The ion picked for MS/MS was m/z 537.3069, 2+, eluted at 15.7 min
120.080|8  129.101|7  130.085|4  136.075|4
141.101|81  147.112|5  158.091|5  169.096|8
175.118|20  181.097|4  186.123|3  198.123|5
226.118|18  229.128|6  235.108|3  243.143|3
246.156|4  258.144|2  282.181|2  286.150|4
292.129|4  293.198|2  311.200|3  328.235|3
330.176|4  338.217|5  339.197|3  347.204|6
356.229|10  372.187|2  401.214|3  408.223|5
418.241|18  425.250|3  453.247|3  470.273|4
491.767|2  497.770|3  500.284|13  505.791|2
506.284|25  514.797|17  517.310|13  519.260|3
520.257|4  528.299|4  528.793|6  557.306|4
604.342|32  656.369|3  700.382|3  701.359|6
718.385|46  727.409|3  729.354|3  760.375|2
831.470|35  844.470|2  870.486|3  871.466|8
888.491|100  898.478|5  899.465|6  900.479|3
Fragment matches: 158.091 is y1-NH3, 175.118 is y1, 186.123 is b1, 226.118 is b2-NH3, 229.128 is y2-NH3, 243.143 is b2, 246.156 is y2, 258.144 is SVA internal, 328.235 is a3, 330.176 is y3-NH3, 338.217 is b3-H2O, 347.204 is y3, 356.229 is b3, 372.187 is GLNS internal, 401.214 is y4-NH3, 418.241 is y4, 453.247 is b4-NH3, 470.273 is b4, 500.284 is y5-NH3, 517.310 is y5, 528.299 is parent-H2O++, 528.793 is parent-NH3++, 557.306 is b5, 604.342 is y6, 656.369 is b6, 701.359 is y7-NH3, 718.385 is y7, 727.409 is b7, 831.470 is y8, 870.486 is y9-H2O, 871.466 is y9-NH3, 888.491 is y9
Best hit: [Carbamidomethyl]-KGLNSVATAR (65%) or K[Carbamidomethyl]GLNSVATAR (25%)
Positional isomers that this scan does not fully resolve.
Protein: Epoxide hydrolase 1 (Ephx1, Q9D379)
Species: Mus musculus
Neutral mass: 1072.599 Da

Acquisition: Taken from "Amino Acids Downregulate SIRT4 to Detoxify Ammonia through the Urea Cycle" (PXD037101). In terms of species, the sample is from Mus musculus. The sample: material: liver; extract: carbamyl-lysine peptide immunoenrichment. The enzyme used for digestion was trypsin. MS/MS on Orbitrap Fusion Lumos, fragmentation by HCD.